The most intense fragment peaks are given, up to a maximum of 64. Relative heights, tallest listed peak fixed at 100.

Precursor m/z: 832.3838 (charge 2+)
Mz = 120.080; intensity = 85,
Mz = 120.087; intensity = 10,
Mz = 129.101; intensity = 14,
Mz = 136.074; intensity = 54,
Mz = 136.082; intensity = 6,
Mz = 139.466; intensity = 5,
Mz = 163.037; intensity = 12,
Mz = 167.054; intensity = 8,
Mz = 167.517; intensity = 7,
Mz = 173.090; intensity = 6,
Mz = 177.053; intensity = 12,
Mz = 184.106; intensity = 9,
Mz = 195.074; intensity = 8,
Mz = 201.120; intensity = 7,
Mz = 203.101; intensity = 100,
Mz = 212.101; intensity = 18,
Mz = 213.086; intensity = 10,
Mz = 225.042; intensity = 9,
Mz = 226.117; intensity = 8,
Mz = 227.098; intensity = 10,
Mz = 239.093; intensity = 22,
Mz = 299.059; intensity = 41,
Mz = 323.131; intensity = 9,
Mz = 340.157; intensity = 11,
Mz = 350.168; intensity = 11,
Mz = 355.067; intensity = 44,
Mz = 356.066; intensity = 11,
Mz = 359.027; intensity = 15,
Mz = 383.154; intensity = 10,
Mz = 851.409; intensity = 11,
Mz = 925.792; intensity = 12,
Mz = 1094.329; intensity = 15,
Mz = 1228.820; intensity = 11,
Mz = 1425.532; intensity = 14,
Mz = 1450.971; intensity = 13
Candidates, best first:
1. NPQVDIAEDNAFFPS (prob. 0.45)
2. another sequence or form (prob. 0.55)
Fragment matches: 203.101 -> y2; 120.080 -> immonium F; 212.101 -> b2; 340.157 -> b3; 350.168 -> y3; 323.131 -> b3-NH3; 184.106 -> a2; 195.074 -> b2-NH3

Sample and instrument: Protease used: trypsin. Tandem mass spectra were obtained by HCD.